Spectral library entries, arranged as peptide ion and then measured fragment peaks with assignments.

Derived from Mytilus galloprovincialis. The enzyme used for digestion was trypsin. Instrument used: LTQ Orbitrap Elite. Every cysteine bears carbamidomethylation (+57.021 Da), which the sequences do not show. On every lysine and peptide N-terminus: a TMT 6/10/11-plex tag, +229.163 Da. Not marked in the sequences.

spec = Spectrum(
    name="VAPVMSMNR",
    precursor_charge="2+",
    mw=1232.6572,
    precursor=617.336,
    productMz=[104.052,110.071,112.087,116.070,120.081,136.076,158.092,169.133,173.150,175.119,175.156,186.153,188.159,197.128,229.166,230.170,248.180,253.242,255.249,255.261,259.274,268.165,272.135,301.244,315.260,328.254,329.239,343.255,351.311,372.281,376.275,400.276,415.201,430.287,473.329,504.332,507.234,515.375,543.367,568.401,596.396,638.272,692.415,699.439,727.438,767.356,805.493,814.471,817.369,834.396,877.513,888.401,892.529,905.432,1004.503,1058.515,1059.513,1075.540,1076.531,1076.649,1077.644,1078.538,1079.648,1233.656],
    I=[7,8,4,3,4,5,2,4,4,17,3,3,7,6,3,84,4,79,6,79,100,5,9,20,6,3,21,5,4,4,10,20,5,4,8,4,4,2,4,4,23,5,5,3,10,3,3,10,6,29,3,3,8,28,7,3,6,14,60,8,18,23,3,3],
    annotation=["imm(M)","","imm(R-NH3)","","","","y1-NH3","","","y1","","","","","","intact tag","","","","","","int. APV","y2-NH3","a1","","","b1","","","a2","","b2","int. PVMS","","","","y4","","","a4","b4","y5","","a5","b5","","","b6","y7-NH3","y7","","y8-NH3","","y8","","","","","","","","","","precursor"]
)
Chance of being right: 99%